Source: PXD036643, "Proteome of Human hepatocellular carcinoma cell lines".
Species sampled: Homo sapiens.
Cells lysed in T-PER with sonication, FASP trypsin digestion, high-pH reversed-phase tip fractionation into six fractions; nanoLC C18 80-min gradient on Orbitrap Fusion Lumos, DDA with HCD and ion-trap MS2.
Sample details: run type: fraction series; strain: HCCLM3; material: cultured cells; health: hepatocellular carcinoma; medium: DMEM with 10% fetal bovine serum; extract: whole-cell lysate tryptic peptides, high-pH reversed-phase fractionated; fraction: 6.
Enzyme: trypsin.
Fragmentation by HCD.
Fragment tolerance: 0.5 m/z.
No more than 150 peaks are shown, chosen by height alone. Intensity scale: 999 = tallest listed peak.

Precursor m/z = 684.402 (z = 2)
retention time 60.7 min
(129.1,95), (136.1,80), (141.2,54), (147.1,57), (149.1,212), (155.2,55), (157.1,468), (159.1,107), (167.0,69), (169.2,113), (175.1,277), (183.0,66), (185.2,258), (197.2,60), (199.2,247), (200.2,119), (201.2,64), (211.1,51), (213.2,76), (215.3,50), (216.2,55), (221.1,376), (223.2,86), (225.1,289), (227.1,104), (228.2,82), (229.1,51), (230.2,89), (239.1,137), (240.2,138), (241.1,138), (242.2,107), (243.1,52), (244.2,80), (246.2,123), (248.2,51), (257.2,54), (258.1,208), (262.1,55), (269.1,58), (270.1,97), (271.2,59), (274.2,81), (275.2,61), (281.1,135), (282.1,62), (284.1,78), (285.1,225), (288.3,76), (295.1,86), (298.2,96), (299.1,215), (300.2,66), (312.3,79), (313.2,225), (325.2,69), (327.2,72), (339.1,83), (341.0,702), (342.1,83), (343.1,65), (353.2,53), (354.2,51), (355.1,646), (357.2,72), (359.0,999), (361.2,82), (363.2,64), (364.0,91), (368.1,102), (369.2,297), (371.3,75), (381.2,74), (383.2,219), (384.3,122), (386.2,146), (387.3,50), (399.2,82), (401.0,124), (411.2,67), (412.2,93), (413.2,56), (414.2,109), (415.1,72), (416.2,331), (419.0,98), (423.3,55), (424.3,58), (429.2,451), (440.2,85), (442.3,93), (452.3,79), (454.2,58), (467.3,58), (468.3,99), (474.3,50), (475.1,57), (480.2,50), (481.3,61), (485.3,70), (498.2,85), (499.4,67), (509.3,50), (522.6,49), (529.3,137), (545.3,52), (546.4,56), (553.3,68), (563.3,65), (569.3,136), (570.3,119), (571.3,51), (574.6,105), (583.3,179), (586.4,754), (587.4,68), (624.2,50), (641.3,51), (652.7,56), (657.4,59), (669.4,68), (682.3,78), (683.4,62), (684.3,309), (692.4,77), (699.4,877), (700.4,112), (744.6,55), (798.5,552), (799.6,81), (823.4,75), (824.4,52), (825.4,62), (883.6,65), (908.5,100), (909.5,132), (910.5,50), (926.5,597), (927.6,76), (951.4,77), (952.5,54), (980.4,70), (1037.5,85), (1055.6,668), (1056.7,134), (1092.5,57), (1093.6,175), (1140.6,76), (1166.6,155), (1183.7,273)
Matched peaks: y1 +R at 175.1; y2 +L at 288.3; y4 +GA at 416.2; y5 +L at 529.3; y6 +G at 586.4; y7 +L at 699.4; y8 +V at 798.5; y9 +Q at 926.5; y10 +E at 1055.6; y11 +Q at 1183.7; b2 +AI at 185.2; b3 +Q at 313.2; b4 +E at 442.3; b5 +Q at 570.3; b6 +V at 669.4; y2-H2O at 270.1; y6-NH3 at 569.3; y11-NH3 at 1166.6; b2-H2O at 167.0; b3-H2O at 295.1; b5-NH3 at 553.3; a3 at 285.1; a4 at 414.2; a6 at 641.3; a2 or y1-H2O at 157.1; b5 M+1 at 571.3; y6 M+1 at 587.4; y7 M+1 at 700.4; y8 M+1 at 799.6; y9 M+1 at 927.6; y10 M+1 at 1056.7
Top hit: AIQEQVLGLGALR, 99%
Mods: none
Calculated mass: 1366.7932 Da
Explained intensity: 35%
Bond coverage: 10 of 12
From protein: Hsp70-binding protein 1 (HSPBP1, Q9NZL4)
Species: Homo sapiens
Precursor neutral mass: 1366.789 Da
Order not fixed by the main ion series: A1-I2, G10-A11